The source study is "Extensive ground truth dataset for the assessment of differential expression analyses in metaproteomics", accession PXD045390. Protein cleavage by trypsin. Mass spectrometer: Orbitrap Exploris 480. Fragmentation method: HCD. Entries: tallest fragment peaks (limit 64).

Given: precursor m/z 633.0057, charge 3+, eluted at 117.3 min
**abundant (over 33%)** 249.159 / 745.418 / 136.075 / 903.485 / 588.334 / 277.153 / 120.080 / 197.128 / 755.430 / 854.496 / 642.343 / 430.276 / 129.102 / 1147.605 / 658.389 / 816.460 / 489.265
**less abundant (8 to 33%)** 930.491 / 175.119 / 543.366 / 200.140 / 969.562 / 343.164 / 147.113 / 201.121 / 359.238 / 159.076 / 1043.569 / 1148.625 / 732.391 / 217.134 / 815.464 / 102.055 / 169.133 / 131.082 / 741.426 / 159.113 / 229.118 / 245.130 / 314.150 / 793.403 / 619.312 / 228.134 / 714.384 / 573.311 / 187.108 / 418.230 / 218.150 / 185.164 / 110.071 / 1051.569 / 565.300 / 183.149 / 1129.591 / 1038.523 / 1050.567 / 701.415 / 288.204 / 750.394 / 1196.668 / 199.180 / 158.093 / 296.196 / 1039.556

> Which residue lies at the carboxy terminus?
Arginine, i.e. R.

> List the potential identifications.
1. YIISATTPFSASDLAAIR, confident

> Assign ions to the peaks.
a_2 = 249.159; y_7 = 745.418; immonium Y = 136.075; y_9 = 903.485; b_2 = 277.153; immonium F = 120.080; y_4 = 430.276; y_11 = 1147.605; y_6 = 658.389; y_8 = 816.460; y_1 = 175.119; y_5 = 543.366; int(IS) = 201.121; y_3 = 359.238; int(SA) = 159.076; b_7-H2O = 732.391; int(PF-CO) = 217.134; int(SA-CO) = 131.082; int(DL) = 229.118; int(PF) = 245.130; y_10 isotope = 1051.569; y_11-H2O(2+) = 565.300; y_11-H2O = 1129.591; y_10 = 1050.567; y_2 = 288.204; b_7 = 750.394; y_1-NH3 = 158.093